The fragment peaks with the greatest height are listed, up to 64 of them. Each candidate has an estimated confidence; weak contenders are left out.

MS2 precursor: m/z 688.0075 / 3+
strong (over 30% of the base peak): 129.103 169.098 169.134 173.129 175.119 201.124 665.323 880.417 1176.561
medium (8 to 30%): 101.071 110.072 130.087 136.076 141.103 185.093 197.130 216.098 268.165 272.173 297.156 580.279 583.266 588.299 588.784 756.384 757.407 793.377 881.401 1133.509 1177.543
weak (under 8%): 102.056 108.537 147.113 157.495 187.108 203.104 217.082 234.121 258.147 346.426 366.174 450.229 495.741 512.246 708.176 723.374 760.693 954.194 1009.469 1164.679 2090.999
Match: TVTTSEPVAPAQSQSQTSSR 90%
Elemental formula: C83H140N26O35
Explained intensity: 64%
Fragment annotation: 101.071 [immonium Q]; 102.056 [immonium E]; 141.103 [AP-CO internal]; 169.098 [AP internal]; 169.134 [PV-CO internal]; 173.129 [a2]; 175.119 [y1]; 185.093 [TT-H2O internal]; 197.130 [PV internal]; 201.124 [b2]; 203.104 [TT internal]; 216.098 [QS internal]; 217.082 [SE internal]; 268.165 [PVA internal]; 297.156 [PAQ internal]; 450.229 [y4]; 495.741 [y9-H2O++]; 512.246 [PAQSQ internal]; 580.279 [y11-NH3++]; 588.784 [y11++]; 665.323 [y6]; 793.377 [y7]; 880.417 [y8]; 1176.561 [y11]

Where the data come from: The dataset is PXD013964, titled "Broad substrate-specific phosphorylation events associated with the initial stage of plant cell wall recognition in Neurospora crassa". Biological source: Neurospora crassa. Conditions of this sample: strain: FGSC 2489; genotype: wild type; medium: Vogel's salts, pre-grown on 2% sucrose; treatment: D-xylose; dose: 2 mM; time: 2 minute. The peptides come from proteins digested with trypsin. These spectra were measured on Q Exactive.